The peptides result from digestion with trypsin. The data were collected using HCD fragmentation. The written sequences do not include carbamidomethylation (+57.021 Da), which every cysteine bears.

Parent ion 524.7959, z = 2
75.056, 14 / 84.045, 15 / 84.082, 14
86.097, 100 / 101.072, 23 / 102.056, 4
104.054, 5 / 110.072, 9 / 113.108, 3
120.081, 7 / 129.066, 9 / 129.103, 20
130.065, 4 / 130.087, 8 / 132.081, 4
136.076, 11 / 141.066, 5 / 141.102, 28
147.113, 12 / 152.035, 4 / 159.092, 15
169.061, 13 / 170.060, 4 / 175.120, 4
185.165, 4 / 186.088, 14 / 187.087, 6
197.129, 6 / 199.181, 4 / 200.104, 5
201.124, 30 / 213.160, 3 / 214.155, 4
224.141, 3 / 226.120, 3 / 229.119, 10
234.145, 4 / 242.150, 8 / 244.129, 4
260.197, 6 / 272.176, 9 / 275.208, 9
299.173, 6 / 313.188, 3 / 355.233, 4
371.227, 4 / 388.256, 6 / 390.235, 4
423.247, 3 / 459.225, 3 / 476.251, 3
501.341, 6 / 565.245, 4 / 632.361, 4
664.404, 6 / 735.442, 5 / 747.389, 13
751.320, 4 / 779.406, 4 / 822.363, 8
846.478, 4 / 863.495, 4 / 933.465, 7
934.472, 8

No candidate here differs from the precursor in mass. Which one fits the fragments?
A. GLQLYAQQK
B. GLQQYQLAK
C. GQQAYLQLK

Selected: C, GQQAYLQLK. Matched fragment ions of the b and y series: 2 for A, 2 for B and 8 for C.

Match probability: 99%
Peak annotations: {"86.097": "imm L/I", "101.072": "imm Q", "129.103": "y1-H2O", "84.045": "imm Q-NH3", "84.082": "imm K-NH3", "186.088": "b2", "169.061": "b2-NH3", "147.113": "y1", "136.076": "imm Y", "130.087": "y1-NH3", "664.404": "y5", "388.256": "y3", "260.197": "y2", "501.341": "y4", "735.442": "y6", "371.227": "y3-NH3", "863.495": "y7", "355.233": "LQL internal", "846.478": "y7-NH3", "476.251": "QAYL internal"}
Probably co-isolated: IWDLEDKK, 2+, precursor 523.78. Ions: y2 275.208, y3 390.235, y5 632.361, y6 747.389, y7 933.465